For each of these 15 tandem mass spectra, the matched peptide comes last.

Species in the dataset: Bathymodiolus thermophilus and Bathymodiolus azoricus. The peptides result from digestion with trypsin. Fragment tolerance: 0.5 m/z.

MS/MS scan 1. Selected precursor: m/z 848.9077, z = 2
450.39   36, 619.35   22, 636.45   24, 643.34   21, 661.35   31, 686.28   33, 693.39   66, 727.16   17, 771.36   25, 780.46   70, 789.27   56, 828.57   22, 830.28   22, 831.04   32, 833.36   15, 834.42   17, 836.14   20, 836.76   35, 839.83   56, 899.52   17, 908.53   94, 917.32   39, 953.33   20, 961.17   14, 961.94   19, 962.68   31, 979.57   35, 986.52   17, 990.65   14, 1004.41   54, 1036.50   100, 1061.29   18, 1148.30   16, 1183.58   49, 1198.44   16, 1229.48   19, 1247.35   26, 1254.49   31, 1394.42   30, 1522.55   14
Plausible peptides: {"GADAGAAFGAGASGSVFGAR": "99%"}
Calculated monoisotopic mass: 1695.7965 Da; Observed mass: 1695.801 Da
Assigned peaks: {"y4": 450.39, "y6": 636.45, "y7": 693.39, "y8": 780.46, "y10": 908.53, "y11": 979.57, "y12": 1036.50, "y13": 1183.58, "y14": 1254.49, "b8": 661.35, "b10": 789.27, "b12": 917.32, "b13": 1004.41, "b14": 1061.29, "b15": 1148.30, "b16": 1247.35, "b17": 1394.42, "b19": 1522.55, "y6-NH3": 619.35, "y9-H2O": 833.36, "y9-NH3": 834.42, "b8-H2O": 643.34, "b10-H2O": 771.36, "b12-H2O": 899.52, "b13-H2O": 986.52, "b16-H2O": 1229.48, "precursor-H2O^2+": 839.83}

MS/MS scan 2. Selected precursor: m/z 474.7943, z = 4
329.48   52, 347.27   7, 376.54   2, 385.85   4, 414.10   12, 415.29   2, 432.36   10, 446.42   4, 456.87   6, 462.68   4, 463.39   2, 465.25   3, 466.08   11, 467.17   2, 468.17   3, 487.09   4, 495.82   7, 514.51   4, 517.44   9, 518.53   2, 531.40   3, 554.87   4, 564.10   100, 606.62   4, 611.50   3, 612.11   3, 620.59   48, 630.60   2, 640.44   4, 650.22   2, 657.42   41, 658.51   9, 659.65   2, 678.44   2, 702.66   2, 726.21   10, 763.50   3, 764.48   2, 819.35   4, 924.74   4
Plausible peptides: {"TTLKKPSSAIVLPNVISK": "90%"}
Calculated monoisotopic mass: 1895.1455 Da; Observed mass: 1895.148 Da
Assigned peaks: {"y3": 347.27, "y4": 446.42, "y6": 657.42, "y6^2+": 329.48, "y7^2+": 385.85, "b10^2+": 514.51, "b11^2+": 564.10, "b12^2+": 620.59, "b12^3+": 414.10, "b14^2+": 726.21, "b15^3+": 517.44, "y6-NH3": 640.44, "y6 isotope": 658.51}

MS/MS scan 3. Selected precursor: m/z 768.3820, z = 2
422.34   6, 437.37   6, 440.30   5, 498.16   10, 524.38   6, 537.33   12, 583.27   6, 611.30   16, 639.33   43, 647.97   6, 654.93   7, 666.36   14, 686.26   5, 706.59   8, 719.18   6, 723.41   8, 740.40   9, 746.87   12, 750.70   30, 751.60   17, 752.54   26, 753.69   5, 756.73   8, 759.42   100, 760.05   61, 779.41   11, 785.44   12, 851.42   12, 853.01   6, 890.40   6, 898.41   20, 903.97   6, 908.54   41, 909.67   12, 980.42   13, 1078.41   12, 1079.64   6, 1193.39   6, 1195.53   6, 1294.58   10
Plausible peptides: {"QLTDGIELEDGFAK": "99%"}
Calculated monoisotopic mass: 1534.7515 Da; Observed mass: 1534.749 Da
Assigned peaks: {"y4": 422.34, "y5": 537.33, "y6": 666.36, "y7": 779.41, "y8": 908.54, "y12": 1294.58, "y12^2+": 647.97, "y8-H2O": 890.40, "b4-H2O": 440.30, "b5-NH3": 498.16, "b6-NH3": 611.30, "b7-NH3": 740.40, "precursor-H2O^2+": 759.42, "y8 isotope": 909.67}

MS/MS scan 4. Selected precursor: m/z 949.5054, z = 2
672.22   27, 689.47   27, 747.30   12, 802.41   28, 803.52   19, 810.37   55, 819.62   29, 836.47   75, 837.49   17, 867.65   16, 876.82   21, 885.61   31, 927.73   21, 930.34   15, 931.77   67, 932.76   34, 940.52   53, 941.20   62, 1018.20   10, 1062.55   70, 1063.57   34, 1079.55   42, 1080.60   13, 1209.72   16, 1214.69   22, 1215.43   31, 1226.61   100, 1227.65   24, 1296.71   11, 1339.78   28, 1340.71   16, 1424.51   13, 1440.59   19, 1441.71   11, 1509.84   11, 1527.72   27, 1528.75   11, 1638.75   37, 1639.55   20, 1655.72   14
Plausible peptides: {"KNQSTLFQDFSQTILK": "99%"}
Calculated monoisotopic mass: 1896.9945 Da; Observed mass: 1896.996 Da
Assigned peaks: {"y6": 689.47, "y7": 836.47, "y9": 1079.55, "y10": 1226.61, "y11": 1339.78, "y12": 1440.59, "y13": 1527.72, "y14": 1655.72, "y15^2+": 885.61, "b6": 672.22, "b9": 1062.55, "b11": 1296.71, "b12": 1424.51, "b14": 1638.75, "y13-H2O": 1509.84, "b7-NH3": 802.41, "b8-NH3": 930.34, "b10 or y10-NH3": 1209.72, "precursor-H2O^2+": 940.52, "y7 isotope": 837.49, "b9 isotope": 1063.57, "y9 isotope": 1080.60, "y10 isotope": 1227.65, "y11 isotope": 1340.71, "y12 isotope": 1441.71, "y13 isotope": 1528.75, "b14 isotope": 1639.55}

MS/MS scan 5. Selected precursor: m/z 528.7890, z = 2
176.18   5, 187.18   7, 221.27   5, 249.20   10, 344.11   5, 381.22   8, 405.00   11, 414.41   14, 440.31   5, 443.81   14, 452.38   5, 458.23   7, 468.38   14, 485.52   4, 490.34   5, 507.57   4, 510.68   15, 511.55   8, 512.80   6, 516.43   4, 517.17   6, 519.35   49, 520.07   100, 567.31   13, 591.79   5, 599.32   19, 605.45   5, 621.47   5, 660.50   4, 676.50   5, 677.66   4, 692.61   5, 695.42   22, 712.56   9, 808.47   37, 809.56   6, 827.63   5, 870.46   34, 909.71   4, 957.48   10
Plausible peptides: {"VSGTLFFASK": "98%"}
Calculated monoisotopic mass: 1055.5651 Da; Observed mass: 1055.563 Da
Assigned peaks: {"y4": 452.38, "y5": 599.32, "y6": 712.56, "y8": 870.46, "y9": 957.48, "b2": 187.18, "b5": 458.23, "b6": 605.45, "y6-NH3": 695.42, "b5-H2O": 440.31, "precursor-H2O^2+": 520.07}

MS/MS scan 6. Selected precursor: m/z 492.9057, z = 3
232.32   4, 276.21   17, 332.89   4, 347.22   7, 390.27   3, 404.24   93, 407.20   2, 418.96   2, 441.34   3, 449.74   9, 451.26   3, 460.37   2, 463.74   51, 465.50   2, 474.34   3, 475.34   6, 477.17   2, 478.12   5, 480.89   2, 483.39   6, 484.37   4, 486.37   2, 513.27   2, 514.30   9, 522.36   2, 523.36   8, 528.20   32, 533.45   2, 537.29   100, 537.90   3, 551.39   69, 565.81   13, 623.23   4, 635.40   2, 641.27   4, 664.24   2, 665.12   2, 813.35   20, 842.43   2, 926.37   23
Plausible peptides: {"HWIGFGDLFGDGR": "99%"}
Calculated monoisotopic mass: 1475.6946 Da; Observed mass: 1475.695 Da
Assigned peaks: {"y2": 232.32, "y3": 347.22, "y4": 404.24, "y5": 551.39, "y5^2+": 276.21, "y6": 664.24, "y6^2+": 332.89, "y7^2+": 390.27, "y8^2+": 418.96, "b5": 641.27, "b7": 813.35, "b7^2+": 407.20, "b8": 926.37, "b8^2+": 463.74, "b9^2+": 537.29, "b10^2+": 565.81, "b9-H2O^2+": 528.20}

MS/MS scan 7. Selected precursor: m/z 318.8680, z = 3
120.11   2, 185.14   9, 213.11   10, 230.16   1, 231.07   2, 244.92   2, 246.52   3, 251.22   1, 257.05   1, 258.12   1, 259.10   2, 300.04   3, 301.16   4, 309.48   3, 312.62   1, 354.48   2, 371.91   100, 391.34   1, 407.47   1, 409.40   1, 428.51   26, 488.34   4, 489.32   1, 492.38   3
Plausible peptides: {"VLLHFVAR": "98%"}
Calculated monoisotopic mass: 953.5811 Da; Observed mass: 953.582 Da
Assigned peaks: {"y4": 492.38, "y6^2+": 371.91, "y7^2+": 428.51, "b2": 213.11, "a2": 185.14, "imm(F)": 120.11}

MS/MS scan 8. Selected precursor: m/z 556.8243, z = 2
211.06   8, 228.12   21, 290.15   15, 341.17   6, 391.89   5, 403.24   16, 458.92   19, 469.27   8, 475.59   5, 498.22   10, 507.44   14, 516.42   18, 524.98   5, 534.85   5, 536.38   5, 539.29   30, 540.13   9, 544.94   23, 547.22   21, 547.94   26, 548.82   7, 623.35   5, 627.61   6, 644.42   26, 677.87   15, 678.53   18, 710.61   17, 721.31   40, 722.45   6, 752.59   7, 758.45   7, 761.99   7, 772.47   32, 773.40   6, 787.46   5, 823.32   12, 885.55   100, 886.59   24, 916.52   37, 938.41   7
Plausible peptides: {"VQLQQLLDR": "99%"}
Calculated monoisotopic mass: 1111.6350 Da; Observed mass: 1111.634 Da
Assigned peaks: {"y2": 290.15, "y3": 403.24, "y4": 516.42, "y5": 644.42, "y6": 772.47, "y7": 885.55, "y8^2+": 507.44, "b2": 228.12, "b3": 341.17, "b4": 469.27, "b8": 938.41, "b2-NH3": 211.06, "precursor-H2O^2+": 547.94, "y6 isotope": 773.40, "y7 isotope": 886.59}

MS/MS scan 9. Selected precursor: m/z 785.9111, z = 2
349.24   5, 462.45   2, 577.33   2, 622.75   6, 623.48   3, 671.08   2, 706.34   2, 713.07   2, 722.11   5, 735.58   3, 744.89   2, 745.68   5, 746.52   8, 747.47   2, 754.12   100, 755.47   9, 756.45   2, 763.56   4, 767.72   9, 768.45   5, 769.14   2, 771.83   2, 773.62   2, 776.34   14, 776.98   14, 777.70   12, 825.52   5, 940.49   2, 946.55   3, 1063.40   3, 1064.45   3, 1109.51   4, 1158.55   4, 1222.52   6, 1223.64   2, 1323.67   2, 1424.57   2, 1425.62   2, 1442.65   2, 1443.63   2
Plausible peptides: {"KGGLQM(+15.99)DSLYITTK": "99%"}
Calculated monoisotopic mass: 1569.8072 Da; Observed mass: 1569.808 Da
Assigned peaks: {"y3": 349.24, "y4": 462.45, "y7": 825.52, "y8": 940.49, "y13": 1442.65, "y13^2+": 722.11, "b7": 746.52, "b9": 946.55, "b10": 1109.51, "b11": 1222.52, "b12": 1323.67, "precursor-H2O^2+": 776.98, "precursor-NH3^2+": 777.70, "b7 isotope": 747.47, "b11 isotope": 1223.64, "y13 isotope": 1443.63}

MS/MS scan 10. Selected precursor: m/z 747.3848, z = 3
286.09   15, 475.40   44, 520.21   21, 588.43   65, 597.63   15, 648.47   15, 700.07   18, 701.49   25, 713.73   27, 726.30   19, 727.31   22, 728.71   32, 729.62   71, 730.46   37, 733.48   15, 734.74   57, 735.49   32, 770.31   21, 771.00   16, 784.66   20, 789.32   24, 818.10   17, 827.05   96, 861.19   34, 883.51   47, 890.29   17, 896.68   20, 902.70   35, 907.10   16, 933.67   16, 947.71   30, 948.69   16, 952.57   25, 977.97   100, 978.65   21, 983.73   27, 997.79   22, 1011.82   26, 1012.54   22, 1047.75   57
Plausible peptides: {"VWYAPWSSGSAYALLIEAGAK": "90%"}
Calculated monoisotopic mass: 2239.1314 Da; Observed mass: 2239.133 Da
Assigned peaks: {"y5": 475.40, "y6": 588.43, "y7": 701.49, "y17^2+": 861.19, "y18^2+": 896.68, "y19^2+": 977.97, "b2": 286.09, "b4": 520.21, "b7": 890.29, "b14^2+": 770.31, "b15^2+": 827.05, "b16^2+": 883.51, "b18^2+": 983.73, "b20^2+": 1047.75, "b15-H2O^2+": 818.10}

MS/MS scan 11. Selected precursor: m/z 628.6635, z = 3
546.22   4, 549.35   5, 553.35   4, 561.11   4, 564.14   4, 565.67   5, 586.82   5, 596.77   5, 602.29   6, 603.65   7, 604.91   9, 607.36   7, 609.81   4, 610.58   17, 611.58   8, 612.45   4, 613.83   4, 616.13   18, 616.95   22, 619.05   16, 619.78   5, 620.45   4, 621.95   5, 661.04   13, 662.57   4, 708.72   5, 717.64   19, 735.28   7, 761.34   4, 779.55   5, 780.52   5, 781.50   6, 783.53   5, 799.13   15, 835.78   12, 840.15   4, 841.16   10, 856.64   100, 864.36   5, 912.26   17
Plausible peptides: {"ATDYLNTLKEGEVFVGK": "99%"}
Calculated monoisotopic mass: 1882.9676 Da; Observed mass: 1882.969 Da
Assigned peaks: {"y5": 549.35, "y8": 864.36, "y12^2+": 661.04, "y13^2+": 717.64, "y14^2+": 799.13, "y15^2+": 856.64, "b5": 564.14, "b15^2+": 841.16}

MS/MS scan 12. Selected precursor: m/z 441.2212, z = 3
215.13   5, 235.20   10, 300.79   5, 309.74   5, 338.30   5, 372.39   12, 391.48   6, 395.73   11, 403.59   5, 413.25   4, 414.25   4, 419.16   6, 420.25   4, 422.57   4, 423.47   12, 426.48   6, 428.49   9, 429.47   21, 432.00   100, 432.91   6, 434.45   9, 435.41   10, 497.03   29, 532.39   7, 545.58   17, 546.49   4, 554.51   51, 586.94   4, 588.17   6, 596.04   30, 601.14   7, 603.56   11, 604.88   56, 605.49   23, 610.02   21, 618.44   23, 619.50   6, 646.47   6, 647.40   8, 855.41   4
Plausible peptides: {"ITDHHADIANSK": "99%"}
Calculated monoisotopic mass: 1320.6422 Da; Observed mass: 1320.642 Da
Assigned peaks: {"y5": 532.39, "y6": 647.40, "y8": 855.41, "y8^2+": 428.49, "y9^2+": 497.03, "y10^2+": 554.51, "y11^2+": 604.88, "b2": 215.13, "b6^2+": 338.30, "b7^2+": 395.73, "y11-H2O^2+": 596.04, "precursor-H2O^3+": 435.41}

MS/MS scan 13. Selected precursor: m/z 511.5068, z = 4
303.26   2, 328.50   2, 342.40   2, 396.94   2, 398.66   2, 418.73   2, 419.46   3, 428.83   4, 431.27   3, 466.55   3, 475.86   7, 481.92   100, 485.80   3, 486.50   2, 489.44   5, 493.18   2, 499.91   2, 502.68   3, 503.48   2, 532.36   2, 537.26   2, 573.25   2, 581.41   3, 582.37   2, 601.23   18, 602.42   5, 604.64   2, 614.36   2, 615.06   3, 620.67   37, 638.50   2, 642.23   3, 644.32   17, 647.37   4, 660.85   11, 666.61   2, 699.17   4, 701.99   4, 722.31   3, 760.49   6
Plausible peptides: {"IADWDPHTHPIISEQAGR": "99%"}
Calculated monoisotopic mass: 2041.9970 Da; Observed mass: 2041.998 Da
Assigned peaks: {"y4": 431.27, "y6": 647.37, "y7": 760.49, "y9^2+": 485.80, "y13^3+": 481.92, "y16^3+": 620.67, "y17^3+": 644.32, "b5": 601.23, "b5 isotope": 602.42}

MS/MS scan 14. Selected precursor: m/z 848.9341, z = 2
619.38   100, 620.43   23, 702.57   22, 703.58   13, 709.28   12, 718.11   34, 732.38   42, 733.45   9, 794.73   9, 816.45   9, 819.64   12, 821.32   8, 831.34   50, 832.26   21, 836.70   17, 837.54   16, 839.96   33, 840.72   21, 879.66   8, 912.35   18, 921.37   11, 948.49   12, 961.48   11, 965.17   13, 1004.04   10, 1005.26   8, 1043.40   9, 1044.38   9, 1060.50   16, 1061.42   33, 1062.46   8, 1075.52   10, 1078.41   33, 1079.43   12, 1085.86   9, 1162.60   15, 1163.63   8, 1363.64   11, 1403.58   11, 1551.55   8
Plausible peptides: {"YVASNSNTQLPDIFK": "99%"}
Calculated monoisotopic mass: 1695.8468 Da; Observed mass: 1695.854 Da
Assigned peaks: {"y5": 619.38, "y6": 732.38, "y8": 961.48, "y9": 1075.52, "y10": 1162.60, "y12": 1363.64, "y13^2+": 718.11, "b10": 1078.41, "b13": 1403.58, "b10-H2O": 1060.50, "b10-NH3": 1061.42, "precursor-H2O^2+": 839.96, "y5 isotope": 620.43, "y6 isotope": 733.45, "b10-NH3 isotope": 1062.46, "b10 isotope": 1079.43, "y10 isotope": 1163.63}

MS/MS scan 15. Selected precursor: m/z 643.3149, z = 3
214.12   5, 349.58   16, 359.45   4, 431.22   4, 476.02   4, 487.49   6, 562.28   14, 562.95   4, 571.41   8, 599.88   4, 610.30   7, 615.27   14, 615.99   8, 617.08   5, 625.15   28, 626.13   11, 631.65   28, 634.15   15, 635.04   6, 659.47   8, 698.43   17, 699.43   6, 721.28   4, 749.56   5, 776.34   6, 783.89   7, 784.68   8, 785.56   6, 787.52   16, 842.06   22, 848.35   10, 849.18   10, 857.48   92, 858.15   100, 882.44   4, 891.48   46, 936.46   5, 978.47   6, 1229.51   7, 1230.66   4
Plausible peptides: {"TNTNPYGETYGANSVLVK": "90%"}
Calculated monoisotopic mass: 1926.9323 Da; Observed mass: 1926.923 Da
Assigned peaks: {"y3": 359.45, "y6": 659.47, "y8": 787.52, "y9^2+": 476.02, "y14^2+": 749.56, "b4": 431.22, "b9": 978.47, "b10^2+": 571.41, "b11^2+": 599.88, "b16^2+": 842.06, "b17^2+": 891.48, "y12-H2O^2+": 610.30, "b10-H2O^2+": 562.28, "b15-H2O^2+": 776.34, "b17-H2O^2+": 882.44, "y16-H2O^2+ or y16-NH3^2+": 848.35}